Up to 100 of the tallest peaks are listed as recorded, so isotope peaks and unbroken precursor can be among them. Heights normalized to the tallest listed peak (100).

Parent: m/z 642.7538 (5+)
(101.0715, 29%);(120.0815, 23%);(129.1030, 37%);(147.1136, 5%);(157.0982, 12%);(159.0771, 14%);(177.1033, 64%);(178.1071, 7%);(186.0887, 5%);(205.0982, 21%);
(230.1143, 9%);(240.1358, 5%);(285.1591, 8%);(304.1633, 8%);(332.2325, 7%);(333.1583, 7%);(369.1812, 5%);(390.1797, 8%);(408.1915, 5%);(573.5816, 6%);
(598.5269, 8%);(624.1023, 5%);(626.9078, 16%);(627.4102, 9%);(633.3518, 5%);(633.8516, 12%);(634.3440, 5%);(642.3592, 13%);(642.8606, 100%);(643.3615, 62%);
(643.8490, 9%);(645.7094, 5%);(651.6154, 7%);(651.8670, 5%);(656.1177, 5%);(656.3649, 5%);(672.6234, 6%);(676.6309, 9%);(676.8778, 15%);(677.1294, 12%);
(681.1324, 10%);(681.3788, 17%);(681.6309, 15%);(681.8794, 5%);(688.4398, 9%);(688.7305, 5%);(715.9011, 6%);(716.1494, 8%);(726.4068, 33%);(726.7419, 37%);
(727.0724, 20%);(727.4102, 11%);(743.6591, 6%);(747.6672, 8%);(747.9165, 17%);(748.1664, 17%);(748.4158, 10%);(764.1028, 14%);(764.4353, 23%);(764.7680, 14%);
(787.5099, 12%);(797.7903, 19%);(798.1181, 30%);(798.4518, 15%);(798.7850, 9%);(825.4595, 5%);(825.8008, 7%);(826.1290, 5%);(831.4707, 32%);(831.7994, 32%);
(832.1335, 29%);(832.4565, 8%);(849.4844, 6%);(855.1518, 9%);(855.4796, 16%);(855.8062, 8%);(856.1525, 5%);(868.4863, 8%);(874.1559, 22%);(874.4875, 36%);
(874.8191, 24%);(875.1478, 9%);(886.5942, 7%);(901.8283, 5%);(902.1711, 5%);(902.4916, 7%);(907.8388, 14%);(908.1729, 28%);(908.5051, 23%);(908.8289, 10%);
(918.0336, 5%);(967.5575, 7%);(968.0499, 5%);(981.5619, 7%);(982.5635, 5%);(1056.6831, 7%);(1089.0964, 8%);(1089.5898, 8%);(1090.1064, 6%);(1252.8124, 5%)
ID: GFQGVTGATTINETHDAEKPVGLVVIKDGKK
Confidence: 99%
Molecular formula: C141H233N39O46 | Theoretical neutral mass: 3208.7092 Da | Mass error: +7.3 ppm | Intensity explained: 58% | Cleavages seen: 17 of 30 | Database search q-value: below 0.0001 | Protein: Branched-chain amino acid ABC transporter substrate-binding protein (C3Y92_17500, A0A4P6HNV8) | Position in protein: 337-367 | Precursor neutral mass: 3208.733 Da | Residues the ladder does not order: G1-F2, N12-E13, T14-K19, P20-V21, G22-V24, I26-D28, G29-K30
What each peak is: 147.1136 is y1+; 332.2325 is y3+; 688.4398 is y6+; 787.5099 is y7+; 1056.6831 is y10+; 1252.8124 is y12+; 626.9078 is y12++; 967.5575 is y18++; 1089.0964 is y20++; 726.4068 is y20+++; 764.1028 is y21+++; 797.7903 is y22+++; 831.4707 is y23+++; 855.1518 is y24+++; 874.1559 is y25+++; 907.8388 is y26+++; 205.0982 is b2+; 333.1583 is b3+; 390.1797 is b4+; 129.1030 is y1-H2O+; 177.1033 is a2+; 230.1143 is int(TGA); 285.1591 is int(QGV); 101.0715 is Imm-Q; 120.0815 is Imm-F; 178.1071 is a2+ isotope; 627.4102 is y12++ isotope; 726.7419 is y20+++ isotope; 727.0724 is y20+++ 2nd isotope; 727.4102 is y20+++ 3rd isotope; 764.4353 is y21+++ isotope; 764.7680 is y21+++ 2nd isotope; 798.1181 is y22+++ isotope; 798.4518 is y22+++ 2nd isotope; 798.7850 is y22+++ 3rd isotope; 831.7994 is y23+++ isotope; 832.1335 is y23+++ 2nd isotope; 855.4796 is y24+++ isotope; 874.4875 is y25+++ isotope; 874.8191 is y25+++ 2nd isotope; 875.1478 is y25+++ 3rd isotope; 908.1729 is y26+++ isotope; 908.5051 is y26+++ 2nd isotope; 1089.5898 is y20++ isotope

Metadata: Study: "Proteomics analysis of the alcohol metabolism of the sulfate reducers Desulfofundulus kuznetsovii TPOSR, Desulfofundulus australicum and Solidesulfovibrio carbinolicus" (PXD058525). Experimental condition: material: cells; genotype: wild type; treatment: electron donor: ethanol; dose: 20 mM; medium: sulfate basal medium with cobalt and vitamin B12; time: mid-exponential phase. The proteins had been digested by trypsin. Precursors were fragmented using HCD; instrument: Orbitrap Exploris 480.